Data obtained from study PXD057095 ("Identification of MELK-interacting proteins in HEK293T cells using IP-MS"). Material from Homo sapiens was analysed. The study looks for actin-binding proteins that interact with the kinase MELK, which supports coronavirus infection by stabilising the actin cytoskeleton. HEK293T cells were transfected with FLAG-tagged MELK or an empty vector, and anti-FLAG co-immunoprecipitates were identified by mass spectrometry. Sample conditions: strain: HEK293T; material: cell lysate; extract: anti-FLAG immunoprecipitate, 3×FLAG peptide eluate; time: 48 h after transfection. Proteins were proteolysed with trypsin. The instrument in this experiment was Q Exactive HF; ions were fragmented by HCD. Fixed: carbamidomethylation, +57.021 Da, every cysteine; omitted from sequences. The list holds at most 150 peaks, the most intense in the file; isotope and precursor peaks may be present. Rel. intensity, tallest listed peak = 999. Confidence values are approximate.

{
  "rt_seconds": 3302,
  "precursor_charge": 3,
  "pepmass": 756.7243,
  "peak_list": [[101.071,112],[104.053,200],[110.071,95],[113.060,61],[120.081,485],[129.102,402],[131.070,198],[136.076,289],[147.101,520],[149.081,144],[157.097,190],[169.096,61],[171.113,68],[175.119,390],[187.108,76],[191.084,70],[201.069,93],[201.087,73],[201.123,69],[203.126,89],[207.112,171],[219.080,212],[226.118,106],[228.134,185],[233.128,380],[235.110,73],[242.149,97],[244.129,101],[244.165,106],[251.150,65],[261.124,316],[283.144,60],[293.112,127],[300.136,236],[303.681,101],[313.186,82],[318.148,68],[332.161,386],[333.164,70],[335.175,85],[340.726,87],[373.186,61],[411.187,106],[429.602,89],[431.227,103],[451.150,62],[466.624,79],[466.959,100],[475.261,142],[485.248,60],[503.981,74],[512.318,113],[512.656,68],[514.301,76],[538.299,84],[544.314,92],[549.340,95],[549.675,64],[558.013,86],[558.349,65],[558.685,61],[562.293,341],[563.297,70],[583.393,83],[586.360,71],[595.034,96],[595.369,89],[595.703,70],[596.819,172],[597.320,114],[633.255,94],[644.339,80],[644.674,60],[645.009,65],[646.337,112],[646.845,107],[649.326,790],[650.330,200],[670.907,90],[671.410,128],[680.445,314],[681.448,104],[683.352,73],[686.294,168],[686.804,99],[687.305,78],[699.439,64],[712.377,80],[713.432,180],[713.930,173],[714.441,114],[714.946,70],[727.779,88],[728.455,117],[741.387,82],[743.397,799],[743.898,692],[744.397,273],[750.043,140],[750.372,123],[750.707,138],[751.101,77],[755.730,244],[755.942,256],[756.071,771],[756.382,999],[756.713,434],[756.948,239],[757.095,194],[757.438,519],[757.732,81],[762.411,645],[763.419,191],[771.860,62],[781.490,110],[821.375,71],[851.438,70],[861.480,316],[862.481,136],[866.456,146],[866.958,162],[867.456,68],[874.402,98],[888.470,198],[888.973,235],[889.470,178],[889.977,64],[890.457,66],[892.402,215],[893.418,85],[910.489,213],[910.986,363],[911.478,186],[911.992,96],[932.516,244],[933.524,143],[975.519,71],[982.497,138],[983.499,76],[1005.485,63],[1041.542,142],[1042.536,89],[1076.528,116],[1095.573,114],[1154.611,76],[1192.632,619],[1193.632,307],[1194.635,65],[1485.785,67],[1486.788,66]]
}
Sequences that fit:
* STM[+15.9949]DSILGALAPYAVLSSSNVR | very strong, 99%
Mods: oxidation on M3; Formula: C97H162N26O34S; Monoisotopic mass: 2267.1467 Da; Bond coverage: 13 of 21; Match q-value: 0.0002; Taxon: Homo sapiens; Precursor neutral mass: 2267.151 Da; Specificity: one end was not made by the enzyme
Peak identities: y1 at 175.119 | y4 at 475.261 | y5 at 562.293 | y6 at 649.326 | y7 at 762.411 | y8 at 861.480 | y9 at 932.516 | y10 at 1095.573 | y11 at 1192.632 | y11++ at 596.819 | b4 at 451.150 | b8 at 821.375 | b9 at 892.402 | b10 at 1005.485 | b11 at 1076.528 | b6-H2O at 633.255 | b9-H2O at 874.402 | int. LGA at 242.149 | int. GALA at 313.186 | int. APY at 332.161 | int. PYAV at 431.227 | int. PYAVL at 544.314 | immonium M at 104.053 | immonium Y at 136.076 | int. APY isotope at 333.164 | y5 isotope at 563.297 | y11++ isotope at 597.320 | y6 isotope at 650.330 | y7 isotope at 763.419 | y8 isotope at 862.481 | y9 isotope at 933.524 | y11 isotope at 1193.632 | y11 2nd isotope at 1194.635